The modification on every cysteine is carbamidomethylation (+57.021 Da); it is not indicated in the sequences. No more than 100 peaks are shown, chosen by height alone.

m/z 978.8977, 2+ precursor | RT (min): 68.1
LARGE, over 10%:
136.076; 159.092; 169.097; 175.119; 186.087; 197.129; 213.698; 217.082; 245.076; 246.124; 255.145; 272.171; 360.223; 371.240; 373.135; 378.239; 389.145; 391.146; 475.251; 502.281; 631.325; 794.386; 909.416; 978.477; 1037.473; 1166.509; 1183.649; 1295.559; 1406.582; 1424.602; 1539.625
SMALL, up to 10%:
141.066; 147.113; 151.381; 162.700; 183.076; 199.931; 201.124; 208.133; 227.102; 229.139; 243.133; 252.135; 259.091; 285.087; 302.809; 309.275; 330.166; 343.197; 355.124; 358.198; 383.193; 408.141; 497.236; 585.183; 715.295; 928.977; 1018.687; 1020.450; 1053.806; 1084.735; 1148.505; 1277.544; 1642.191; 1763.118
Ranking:
#1 GSSWDEEEQDYEMVPR (prob. 0.99)
Modifications: none; Elemental formula: C82H117N21O33S; Monoisotopic mass: 1955.7843 Da; Backbone bonds with an ion: 12 of 15; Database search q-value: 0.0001; Protein match: Nucleolar complex-associated protein 3 (NOC3, Q07896); Residues: 48-63; Order not shown by the fragments: G1-W4
Peak annotations:
mz,ion
136.076,immonium Y
159.092,immonium W
175.119,y1
197.129,int. VP
217.082,int. DE-CO
245.076,int. DE
255.145,y2-NH3
259.091,int. EE
272.171,y2
355.124,int. EQD-H2O
371.240,y3
373.135,int. EQD
389.145,int. SWD
408.141,int. DYE
502.281,y4
631.325,y5
794.386,y6
909.416,y7
1020.450,y8-NH3
1037.473,y8
1148.505,y9-H2O
1166.509,y9
1277.544,y10-H2O
1295.559,y10
1406.582,y11-H2O
1424.602,y11
1539.625,y12

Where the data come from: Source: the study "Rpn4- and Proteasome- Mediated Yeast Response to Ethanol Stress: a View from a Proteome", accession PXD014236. In terms of species, the sample is from Saccharomyces cerevisiae. Recorded for this sample: medium: YPD. Digested with trypsin. The instrument was Q Exactive HF.